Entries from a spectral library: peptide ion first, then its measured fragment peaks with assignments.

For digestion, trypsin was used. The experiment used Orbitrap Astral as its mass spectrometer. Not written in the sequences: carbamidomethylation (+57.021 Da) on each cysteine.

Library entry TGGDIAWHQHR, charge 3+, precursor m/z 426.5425
110.071=17 <Imm-H>
131.081=31 <a2>
136.076=17
159.076=17 <b2>
175.119=39 <y1>
185.117=72
251.150=19
312.178=25 <y2>
313.510=22
372.186=33
417.710=20 <y6^2+>
428.223=51
428.284=100
468.758=41
474.252=26 <y7^2+>
525.299=24
560.274=43 <y9^2+>
582.814=79
588.784=40 <y10^2+>
763.372=20 <y5>
834.407=21 <y6>
Confidence: 99%